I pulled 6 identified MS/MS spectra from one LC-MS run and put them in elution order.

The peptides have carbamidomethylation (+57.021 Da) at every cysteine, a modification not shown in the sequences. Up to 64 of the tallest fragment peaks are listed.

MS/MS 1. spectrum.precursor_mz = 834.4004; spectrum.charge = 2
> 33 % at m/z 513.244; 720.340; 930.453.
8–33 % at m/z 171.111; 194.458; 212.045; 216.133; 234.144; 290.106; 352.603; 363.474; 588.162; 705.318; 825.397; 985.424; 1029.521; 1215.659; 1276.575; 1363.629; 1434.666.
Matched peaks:
234.144  y(2) +SK
720.340  y(13)(2+)
930.453  b(8)
1029.521  b(9) +V
1276.575  b(11) +CS
1363.629  b(12) +S
1434.666  b(13) +A
216.133  y(2)-H2O
825.397  parent-H2O(2+)
Sequences that fit:
- VELRETSDVCSSASK (prob. 0.90)
Error: +1.8 ppm
Share of listed intensity explained: 64%
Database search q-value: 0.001
Neutral mass: 1666.786 Da
Order not shown by the fragments: V1-E2, L3-D8, C10-S11, S14-K15

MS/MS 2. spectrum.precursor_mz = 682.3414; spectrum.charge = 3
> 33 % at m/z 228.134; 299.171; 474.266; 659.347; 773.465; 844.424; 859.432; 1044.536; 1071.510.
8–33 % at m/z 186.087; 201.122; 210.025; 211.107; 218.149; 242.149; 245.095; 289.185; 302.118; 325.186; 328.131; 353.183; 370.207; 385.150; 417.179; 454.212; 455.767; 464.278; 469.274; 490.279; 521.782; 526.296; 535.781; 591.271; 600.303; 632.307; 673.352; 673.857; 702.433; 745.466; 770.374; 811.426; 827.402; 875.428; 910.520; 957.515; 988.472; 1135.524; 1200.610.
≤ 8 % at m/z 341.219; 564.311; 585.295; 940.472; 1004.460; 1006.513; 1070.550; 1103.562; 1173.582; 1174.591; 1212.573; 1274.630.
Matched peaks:
218.149  y(2) +AK
289.185  y(3) +A
474.266  y(5) +GQ
659.347  y(7) +GQ
844.424  y(9) +GQ
957.515  y(10) +L
1044.536  y(11) +S
1173.582  y(12) +E
1274.630  y(13) +T
228.134  b(2) +VQ
299.171  b(3) +A
370.207  b(4) +A
469.274  b(5) +V
526.296  b(6) +G
201.122  y(2)-NH3
585.295  y(6)-NH3
827.402  y(9)-NH3
211.107  b(2)-NH3
353.183  b(4)-NH3
186.087  internal GQ
242.149  internal AAV
245.095  internal PM[+15.9949]
302.118  internal GPM[+15.9949]
325.186  internal AVGP
1174.591  y(12) 13C
Sequences that fit:
- VQAAVGPM[+15.9949]TESLGQGQGQAAK at M+1 (prob. 0.90)
Share of listed intensity explained: 51%
Neutral mass: 2044.002 Da (M+1 peak)
Order not shown by the fragments: V1-Q2, P7-M8, G13-Q14, G15-Q16, G17-Q18, A20-K21

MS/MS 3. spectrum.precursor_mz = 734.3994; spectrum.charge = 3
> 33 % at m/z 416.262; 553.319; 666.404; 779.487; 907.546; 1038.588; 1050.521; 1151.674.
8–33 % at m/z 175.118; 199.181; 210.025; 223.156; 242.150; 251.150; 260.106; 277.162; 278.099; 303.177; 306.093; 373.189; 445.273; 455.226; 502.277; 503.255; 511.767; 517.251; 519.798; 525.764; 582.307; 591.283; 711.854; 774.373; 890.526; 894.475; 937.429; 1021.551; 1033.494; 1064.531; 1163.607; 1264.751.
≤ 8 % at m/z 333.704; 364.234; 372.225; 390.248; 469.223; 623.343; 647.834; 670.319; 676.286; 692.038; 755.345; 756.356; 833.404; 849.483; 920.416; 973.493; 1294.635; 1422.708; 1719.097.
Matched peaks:
175.118  y(1) +R
303.177  y(2) +Q
416.262  y(3) +L
553.319  y(4) +H
277.162  y(4)(2+)
666.404  y(5) +L
333.704  y(5)(2+)
779.487  y(6) +I
390.248  y(6)(2+)
907.546  y(7) +Q
1038.588  y(8) +M
519.798  y(8)(2+)
1151.674  y(9) +I
1264.751  y(10) +L
372.225  b(3) +KKD
774.373  b(7)
937.429  b(8) +Y
469.223  b(8)(2+)
1050.521  b(9) +L
525.764  b(9)(2+)
1163.607  b(10) +I
582.307  b(10)(2+)
1294.635  b(11) +M
647.834  b(11)(2+)
1422.708  b(12) +Q
711.854  b(12)(2+)
890.526  y(7)-NH3
1021.551  y(8)-NH3
670.319  b(6)-NH3
756.356  b(7)-H2O
920.416  b(8)-NH3
1033.494  b(9)-NH3
517.251  b(9)-NH3(2+)
223.156  internal LH-CO
242.150  internal QI
251.150  internal LH
260.106  internal MQ
364.234  internal ILH
373.189  internal IMQ
Sequences that fit:
- KKDSNNSYLIMQILHLQR (prob. 0.99)
Error: -1.0 ppm
Share of listed intensity explained: 82%
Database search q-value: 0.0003
Source protein: Leucine-rich repeat-containing protein DDB_G0290503 isoform X1 (LOC106569441, A0ABM3CUI0)
Residues: 699-716
Protein's organism: Salmo salar
Neutral mass: 2200.176 Da
Order not shown by the fragments: K1-D3, S4-S7

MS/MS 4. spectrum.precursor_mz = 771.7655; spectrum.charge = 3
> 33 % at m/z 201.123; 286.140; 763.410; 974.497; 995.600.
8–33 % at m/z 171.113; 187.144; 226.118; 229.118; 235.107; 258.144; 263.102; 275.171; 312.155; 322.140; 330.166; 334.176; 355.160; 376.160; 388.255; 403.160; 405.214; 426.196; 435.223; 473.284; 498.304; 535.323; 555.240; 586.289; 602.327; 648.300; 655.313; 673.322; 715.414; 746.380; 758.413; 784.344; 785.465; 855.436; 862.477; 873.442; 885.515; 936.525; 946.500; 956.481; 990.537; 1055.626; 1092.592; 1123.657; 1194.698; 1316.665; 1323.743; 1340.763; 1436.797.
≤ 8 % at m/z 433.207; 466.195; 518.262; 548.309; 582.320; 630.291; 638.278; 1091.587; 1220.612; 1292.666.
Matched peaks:
785.465  y(8)
995.600  y(10) +PL
498.304  y(10)(2+)
1123.657  y(11) +Q
1194.698  y(12) +A
1323.743  y(13) +E
229.118  b(2) +VE
330.166  b(3) +T
990.537  b(9)
312.155  b(3)-H2O
746.380  b(7)-H2O
201.123  a(2)
322.140  internal TGY
334.176  internal GYL
426.196  internal EAQP
435.223  internal ITGY
Sequences that fit:
- VETITGYLIEAQPLGGSRPAIK (prob. 0.90)
Error: +0.3 ppm
Share of listed intensity explained: 35%
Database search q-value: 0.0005
Neutral mass: 2312.275 Da
Order not shown by the fragments: V1-E2, I4-I9, P13-L14, G15-K22

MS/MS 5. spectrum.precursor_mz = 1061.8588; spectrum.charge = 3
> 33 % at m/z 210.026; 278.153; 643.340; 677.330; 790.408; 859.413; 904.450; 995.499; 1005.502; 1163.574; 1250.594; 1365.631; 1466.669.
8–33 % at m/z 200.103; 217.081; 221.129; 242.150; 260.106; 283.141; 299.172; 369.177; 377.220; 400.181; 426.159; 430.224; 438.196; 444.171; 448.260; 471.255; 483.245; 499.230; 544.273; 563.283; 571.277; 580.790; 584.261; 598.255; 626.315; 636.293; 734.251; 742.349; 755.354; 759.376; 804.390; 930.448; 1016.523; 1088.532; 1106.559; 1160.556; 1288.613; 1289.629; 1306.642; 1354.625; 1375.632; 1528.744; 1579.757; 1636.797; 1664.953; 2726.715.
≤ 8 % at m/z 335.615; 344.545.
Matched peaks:
278.153  y(2) +MK
377.220  y(3) +V
448.260  y(4) +A
563.283  y(5) +D
677.330  y(6) +N
790.408  y(7) +I
904.450  y(8) +N
1005.502  y(9) +T
1106.559  y(10) +T
1163.574  y(11) +G
1250.594  y(12) +S
1365.631  y(13) +D
1466.669  y(14) +T
1579.757  y(15) +I
1636.797  y(16) +G
430.224  b(4)
544.273  b(5) +N
643.340  b(6) +V
859.413  b(8) +SE
930.448  b(9) +A
1306.642  b(12) +QTF
1088.532  y(10)-H2O
626.315  b(6)-NH3
571.277  b(11)-H2O(2+)
1288.613  b(12)-H2O
200.103  internal AQ
217.081  internal SE
242.150  internal IQ
299.172  internal IQG
400.181  internal NDAV
471.255  internal KENV
Sequences that fit:
- ATKENVSEAQTFIQGITDSGTTNINDAVMK (prob. 0.99)
Error: +4.5 ppm
Share of listed intensity explained: 72%
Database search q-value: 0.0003
Source protein: Inter-alpha-trypsin inhibitor heavy chain H3 (LOC106582936, A0A1S3P3C8)
Residues: 349-378
Protein's organism: Salmo salar
Neutral mass: 3182.555 Da
Order not shown by the fragments: A1-E4, S7-E8, Q10-F12, I13-Q14, M29-K30

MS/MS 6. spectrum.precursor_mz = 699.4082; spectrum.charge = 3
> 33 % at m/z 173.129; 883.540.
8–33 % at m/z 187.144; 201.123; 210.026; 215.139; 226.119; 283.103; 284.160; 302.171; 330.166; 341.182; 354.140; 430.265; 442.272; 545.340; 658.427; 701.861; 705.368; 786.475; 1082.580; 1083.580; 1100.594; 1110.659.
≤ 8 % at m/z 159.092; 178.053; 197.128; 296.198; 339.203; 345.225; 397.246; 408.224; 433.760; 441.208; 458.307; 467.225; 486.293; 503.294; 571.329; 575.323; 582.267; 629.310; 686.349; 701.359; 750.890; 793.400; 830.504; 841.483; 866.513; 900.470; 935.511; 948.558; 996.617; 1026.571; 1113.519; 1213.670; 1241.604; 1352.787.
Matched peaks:
345.225  y(3) +IGR
458.307  y(4) +L
545.340  y(5) +S
658.427  y(6) +L
786.475  y(7) +Q
883.540  y(8) +P
442.272  y(8)(2+)
996.617  y(9) +I
1110.659  y(10) +N
1352.787  y(12) +NK
841.483  y(15)(2+) +DIT
948.558  y(17)(2+) +TI
201.123  b(2) +SI
302.171  b(3) +T
1100.594  b(10)
1213.670  b(11) +I
866.513  y(8)-NH3
433.760  y(8)-NH3(2+)
284.160  b(3)-H2O
397.246  b(4)-H2O
1082.580  b(10)-H2O
1083.580  b(10)-NH3
173.129  a(2)
187.144  internal IT-CO
197.128  internal IT-H2O
215.139  internal IT
226.119  internal PQ
330.166  internal TID
339.203  internal IPQ
Sequences that fit:
- SITIDITNKNIPQLSLIGR (prob. 0.99)
Error: +1.3 ppm
Share of listed intensity explained: 70%
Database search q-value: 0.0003
Source protein: Apolipoprotein B-100 (LOC106571178, A0A1S3M854)
Residues: 1085-1103
Protein's organism: Salmo salar
Neutral mass: 2095.203 Da
Order not shown by the fragments: S1-I2, D5-T7, N8-K9, I17-R19

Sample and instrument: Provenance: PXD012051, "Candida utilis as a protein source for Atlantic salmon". In terms of species, the sample is from Salmo salar. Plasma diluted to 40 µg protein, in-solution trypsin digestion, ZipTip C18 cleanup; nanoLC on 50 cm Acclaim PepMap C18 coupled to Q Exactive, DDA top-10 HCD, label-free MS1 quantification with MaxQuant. Experimental condition: material: blood plasma. Protein digestion was performed with trypsin. Measured on Q Exactive.